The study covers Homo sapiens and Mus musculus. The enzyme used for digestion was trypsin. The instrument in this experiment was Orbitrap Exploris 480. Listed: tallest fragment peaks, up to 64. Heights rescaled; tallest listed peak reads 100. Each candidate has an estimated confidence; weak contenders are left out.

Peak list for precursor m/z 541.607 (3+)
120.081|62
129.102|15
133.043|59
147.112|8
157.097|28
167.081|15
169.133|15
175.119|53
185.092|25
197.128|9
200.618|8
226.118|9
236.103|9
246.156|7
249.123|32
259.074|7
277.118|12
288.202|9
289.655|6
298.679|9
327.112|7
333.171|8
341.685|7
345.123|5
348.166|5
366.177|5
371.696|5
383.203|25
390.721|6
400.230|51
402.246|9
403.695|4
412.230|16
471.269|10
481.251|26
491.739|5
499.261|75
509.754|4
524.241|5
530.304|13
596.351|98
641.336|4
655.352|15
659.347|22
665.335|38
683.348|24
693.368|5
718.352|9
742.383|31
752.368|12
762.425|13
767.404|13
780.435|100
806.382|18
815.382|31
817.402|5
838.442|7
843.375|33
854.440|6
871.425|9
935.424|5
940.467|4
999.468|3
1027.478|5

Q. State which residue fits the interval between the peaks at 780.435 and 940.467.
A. Observed difference: 160.032. Matching residue: cysteine (C) with carbamidomethylation. Residue mass: 160.031.

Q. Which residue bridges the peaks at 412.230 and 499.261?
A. The residue matching the gap of 87.031 is serine (S), residue mass 87.032.

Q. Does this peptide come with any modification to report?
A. Yes, it has carbamidomethylation on C8.

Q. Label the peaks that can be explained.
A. C(cam) immonium 133.04 | SP-CO internal 157.10 | SP-H2O internal 167.08 | PV-CO internal 169.13 | y1+ 175.12 | SP internal 185.09 | PV internal 197.13 | y3++ 200.62 | PQ internal 226.12 | b6-H2O++ 289.66 | y5++ 298.68 | PSC(+57.02)-H2O internal 327.11 | b7-H2O++ 333.17 | PSC(+57.02) internal 345.12 | y3-NH3+ 383.20 | y7++ 390.72 | y3+ 400.23 | b4+ 412.23 | a5+ 471.27 | b5-H2O+ 481.25 | b5+ 499.26 | y5+ 596.35 | a7+ 655.35 | b7-H2O+ 665.34 | b7+ 683.35 | y7-H2O+ 762.43 | y7+ 780.44 | a8+ 815.38 | b8+ 843.38 | y8+ 940.47

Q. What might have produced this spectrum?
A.
* RSPASPSC(+57.02)PSPVPQR | 99%
Likely also present: FEM(+15.99)EQNLR (2+, m/z 541.75): b2+ 277.12 | y2+ 288.20 | y3+ 402.25 | y4+ 530.30 | y5+ 659.35 | y6+ 806.38 | y7+ 935.42